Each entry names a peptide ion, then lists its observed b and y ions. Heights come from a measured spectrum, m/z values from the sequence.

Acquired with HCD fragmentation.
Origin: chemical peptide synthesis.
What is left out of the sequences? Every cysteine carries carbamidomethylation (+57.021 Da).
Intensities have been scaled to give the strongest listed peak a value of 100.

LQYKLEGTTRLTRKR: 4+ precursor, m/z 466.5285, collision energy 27
175.119 4 y1
242.150 17 b2
363.560 8 y9^3
444.269 8 y11^3
486.967 17 y12^3
541.321 100 y13^3
584.008 12 y14^3
665.899 12 y11^2

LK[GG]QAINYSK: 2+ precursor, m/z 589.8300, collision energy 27
147.113 9 y1
234.145 17 y2
356.229 27 b2
397.208 12 y3
484.288 15 b3
511.251 25 y4
533.288 50 y8^2
555.325 7 b4
624.335 13 y5
668.409 10 b5
695.372 37 y6
782.452 6 b6
823.431 100 y7
945.515 7 b7
1032.547 5 b8
1065.569 6 y8

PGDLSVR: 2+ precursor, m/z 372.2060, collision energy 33
155.081 12 b2
175.119 29 y1
270.108 20 b3
274.187 4 y2
361.219 15 y3
474.303 71 y4
589.330 21 y5
646.352 100 y6

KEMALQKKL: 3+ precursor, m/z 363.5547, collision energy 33
132.102 27 y1
258.145 32 b2
260.197 100 y2
350.739 10 y6^2
388.292 51 y3
389.185 24 b3
460.222 66 b4
480.781 7 y8^2
516.350 39 y4
573.307 17 b5
629.434 17 y5
700.472 22 y6
829.460 7 b7

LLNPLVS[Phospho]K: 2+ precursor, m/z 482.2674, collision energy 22
147.113 2 y1
227.175 73 b2
312.162 1 y5^2
314.111 4 y2
341.218 32 b3
369.183 7 y6^2
413.180 1 y3
425.725 3 y7^2
526.264 6 y4
623.316 50 y5
650.424 1 b6
737.359 100 y6
850.443 9 y7

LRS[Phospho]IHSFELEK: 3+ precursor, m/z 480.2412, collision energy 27
147.113 59 y1
270.192 6 b2
276.155 10 y2
344.171 57 b5^2
376.695 4 y6^2
387.687 17 b6^2
389.239 18 y3
437.191 8 b3
445.224 22 y7^2
461.221 14 b7^2
501.766 13 y8^2
518.282 17 y4
525.742 100 b8^2
582.284 38 b9^2
585.266 2 y9^2
646.805 32 b10^2
663.316 5 y10^2
665.350 24 y5
687.334 11 b5
752.383 80 y6
1050.477 9 b8
1163.561 2 b9

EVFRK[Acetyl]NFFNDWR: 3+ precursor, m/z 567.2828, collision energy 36
175.119 12 y1
229.118 3 b2
361.198 100 y2
476.225 7 y3
590.268 30 y4
662.831 3 y9^2
702.393 1 b5
736.365 19 y10^2
737.337 27 y5
785.899 2 y11^2
816.436 10 b6
884.405 6 y6
963.505 3 b7
998.448 2 y7
1168.553 2 y8

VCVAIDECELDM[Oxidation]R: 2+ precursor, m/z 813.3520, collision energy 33
175.119 6 y1
260.106 100 b2
322.154 28 y2
359.175 45 b3
430.212 26 b4
437.181 7 y3
543.296 2 b5
550.265 7 y4
679.308 4 y5
839.339 11 y6
968.381 15 y7
1083.408 42 y8
1196.492 23 y9
1267.529 31 y10
1366.598 14 y11

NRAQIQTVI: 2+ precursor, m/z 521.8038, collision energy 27
132.102 26 y1
231.170 25 y2
235.627 2 b4^2
271.151 5 b2
292.169 6 b5^2
332.218 4 y3
356.198 21 b6^2
406.722 65 b7^2
456.257 5 b8^2
460.277 2 y4
470.247 31 b4
583.331 46 b5
711.390 59 b6
812.437 100 b7
911.506 37 b8

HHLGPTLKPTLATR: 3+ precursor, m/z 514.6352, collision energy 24
175.119 4 y1
275.125 28 b2
322.169 5 b6^2
329.698 41 y6^2
347.204 3 y3
378.711 3 b7^2
388.209 5 b3
393.745 8 y7^2
442.759 23 b8^2
445.231 3 b4
460.288 5 y4
491.285 3 b9^2
541.809 1 b10^2
549.338 3 y10^2
561.336 4 y5
577.848 14 y11^2
634.390 59 y12^2
643.331 5 b6
658.388 100 y6
702.920 27 y13^2
756.415 41 b7
786.483 3 y7
884.510 11 b8

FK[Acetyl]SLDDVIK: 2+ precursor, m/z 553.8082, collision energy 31
147.113 9 y1
260.197 10 y2
318.181 26 b2
359.265 5 y3
405.213 7 b3
474.292 6 y4
480.274 13 y8^2
589.319 7 y5
633.324 1 b5
702.403 10 y6
748.351 2 b6
789.435 100 y7
847.420 1 b7
959.541 13 y8

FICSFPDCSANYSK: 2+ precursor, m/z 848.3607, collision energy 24
147.113 2 y1
234.145 5 y2
261.160 11 b2
397.208 3 y3
421.190 16 b3
508.222 6 b4
511.251 3 y4
521.219 3 y9^2
582.288 2 y5
594.753 4 y10^2
655.291 6 b5
669.320 2 y6
718.284 20 y12^2
774.827 2 y13^2
829.351 5 y7
944.378 3 y8
1041.431 100 y9
1188.499 14 y10
1275.531 19 y11
1435.562 18 y12